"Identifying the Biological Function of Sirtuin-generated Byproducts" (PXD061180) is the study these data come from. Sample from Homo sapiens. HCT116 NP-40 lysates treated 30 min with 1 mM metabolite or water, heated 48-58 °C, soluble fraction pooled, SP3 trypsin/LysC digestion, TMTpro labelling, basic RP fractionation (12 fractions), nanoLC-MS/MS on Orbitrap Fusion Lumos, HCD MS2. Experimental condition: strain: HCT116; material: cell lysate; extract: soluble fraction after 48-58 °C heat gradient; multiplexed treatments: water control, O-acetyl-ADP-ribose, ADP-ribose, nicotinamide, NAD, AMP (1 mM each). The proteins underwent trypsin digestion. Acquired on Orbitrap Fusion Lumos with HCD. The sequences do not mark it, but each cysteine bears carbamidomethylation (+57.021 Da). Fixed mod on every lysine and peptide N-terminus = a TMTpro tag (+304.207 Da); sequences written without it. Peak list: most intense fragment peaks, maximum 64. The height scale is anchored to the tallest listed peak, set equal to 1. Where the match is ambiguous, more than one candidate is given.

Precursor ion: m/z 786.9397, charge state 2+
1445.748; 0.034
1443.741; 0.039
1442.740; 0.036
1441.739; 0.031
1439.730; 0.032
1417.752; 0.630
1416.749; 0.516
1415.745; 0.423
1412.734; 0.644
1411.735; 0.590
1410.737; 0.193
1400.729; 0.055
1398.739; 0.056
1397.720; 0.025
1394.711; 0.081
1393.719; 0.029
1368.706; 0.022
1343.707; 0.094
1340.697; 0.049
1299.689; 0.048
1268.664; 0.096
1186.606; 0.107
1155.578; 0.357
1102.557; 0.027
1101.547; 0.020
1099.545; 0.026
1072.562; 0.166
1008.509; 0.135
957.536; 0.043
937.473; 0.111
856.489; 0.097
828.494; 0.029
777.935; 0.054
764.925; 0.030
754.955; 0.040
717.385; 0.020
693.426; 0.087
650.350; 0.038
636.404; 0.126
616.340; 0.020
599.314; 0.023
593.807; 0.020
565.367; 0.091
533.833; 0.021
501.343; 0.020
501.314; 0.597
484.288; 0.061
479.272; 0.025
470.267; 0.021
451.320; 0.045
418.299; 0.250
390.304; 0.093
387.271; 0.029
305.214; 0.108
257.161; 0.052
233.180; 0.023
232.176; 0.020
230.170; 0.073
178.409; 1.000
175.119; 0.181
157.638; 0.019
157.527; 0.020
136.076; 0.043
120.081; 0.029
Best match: LFAGYTDNLVR (confidence 0.99)
PTMs: only the fixed ones
Calculated mass: 1571.8632 Da
Explained intensity: 36%
Organism: Homo sapiens
Precursor neutral mass: 1571.865 Da
Annotation: 175.119 [y(1)], 387.271 [y(3)], 501.314 [y(4)], 616.340 [y(5)], 717.385 [y(6)], 937.473 [y(8)], 1008.509 [y(9)], 1155.578 [y(10)], 418.299 [b(1)], 565.367 [b(2)], 636.404 [b(3)], 693.426 [b(4)], 856.489 [b(5)], 957.536 [b(6)], 1072.562 [b(7)], 1186.606 [b(8)], 1299.689 [b(9)], 257.161 [y(2)-NH3], 484.288 [y(4)-NH3], 599.314 [y(5)-NH3], 390.304 [a(1)], 828.494 [a(5)], 777.935 [precursor-H2O++], 120.081 [immonium F], 136.076 [immonium Y], 305.214 [intact tag]